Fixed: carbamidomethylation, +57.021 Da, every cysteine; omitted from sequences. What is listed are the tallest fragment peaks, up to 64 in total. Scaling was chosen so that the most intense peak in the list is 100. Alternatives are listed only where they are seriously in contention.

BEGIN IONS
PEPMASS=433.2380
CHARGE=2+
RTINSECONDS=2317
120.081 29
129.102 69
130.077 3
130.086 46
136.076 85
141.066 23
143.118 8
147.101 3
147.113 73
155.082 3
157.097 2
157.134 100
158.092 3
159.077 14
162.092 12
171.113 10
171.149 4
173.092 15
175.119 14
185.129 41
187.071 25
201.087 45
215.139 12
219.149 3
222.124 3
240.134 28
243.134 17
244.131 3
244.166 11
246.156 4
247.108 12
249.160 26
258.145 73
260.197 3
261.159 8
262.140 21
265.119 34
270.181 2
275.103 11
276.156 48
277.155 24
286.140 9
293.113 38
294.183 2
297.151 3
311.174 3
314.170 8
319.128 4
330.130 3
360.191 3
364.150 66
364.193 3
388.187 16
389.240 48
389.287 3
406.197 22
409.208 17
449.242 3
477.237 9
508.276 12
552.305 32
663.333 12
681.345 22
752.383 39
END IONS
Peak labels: y1 at 147.113 | y2 at 276.156 | y3 at 389.240 | y4 at 552.305 | y5 at 681.345 | y6 at 752.383 | b2 at 185.129 | b3 at 314.170 | b4 at 477.237 | y1-H2O at 129.102 | y1-NH3 at 130.086 | y2-H2O at 258.145 | y5-H2O at 663.333 | a2 at 157.134 | a4 at 449.242 | internal-AE-CO at 173.092 | internal-AE at 201.087 | internal-LE-CO at 215.139 | internal-LE at 243.134 | internal-YL-CO at 249.160 | internal-EY-CO at 265.119 | internal-EY-H2O at 275.103 | internal-YL at 277.155 | internal-EY at 293.113 | internal-AEY at 364.150 | internal-EYL-H2O at 388.187 | internal-EYL at 406.197 | Imm-Y at 136.076
Sequence: LAEYLEK
Probability correct: 50%
Other contenders: IAEYIEK (50%)
Measured neutral mass: 864.461 Da

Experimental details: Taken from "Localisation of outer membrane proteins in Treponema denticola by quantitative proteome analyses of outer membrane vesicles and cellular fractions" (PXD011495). Organism of origin: Treponema denticola ATCC 35405. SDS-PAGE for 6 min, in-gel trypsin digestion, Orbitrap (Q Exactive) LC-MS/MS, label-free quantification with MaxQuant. Recorded for this sample: strain: ATCC 35405. Proteins were digested with trypsin. The peptide ions were fragmented by HCD; the mass spectrometer was Q Exactive.